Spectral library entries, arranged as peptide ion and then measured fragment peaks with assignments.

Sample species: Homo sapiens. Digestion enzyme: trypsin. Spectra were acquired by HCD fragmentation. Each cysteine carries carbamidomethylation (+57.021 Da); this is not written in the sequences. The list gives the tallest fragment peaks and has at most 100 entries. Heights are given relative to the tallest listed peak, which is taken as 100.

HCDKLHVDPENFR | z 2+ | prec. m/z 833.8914
-----
150.421;3
154.852;3
158.843;4
160.780;4
161.643;4
161.811;4
164.358;4
174.566;4
175.004;5
175.118;5 = y1
178.256;17
184.520;4
196.303;4
202.108;4
202.854;5
204.736;4
208.068;5
209.910;5
227.041;4
236.649;5
262.311;4
280.198;4
298.096;18 = b2
321.971;5
344.143;5
357.741;5
385.445;5
395.113;6 = b3-H2O
430.150;5
430.504;5
436.230;6 = y3
451.831;5
610.658;7
626.307;6
636.291;7 = b5-H2O
662.324;100 = y5
662.353;7
871.727;5
876.419;6 = y7
946.828;5
1013.476;19 = y8
1126.557;10 = y9
1206.619;5
1254.660;6 = y10
1341.930;6
1395.841;5
1575.469;6
1593.478;5
-----
Match probability: 99%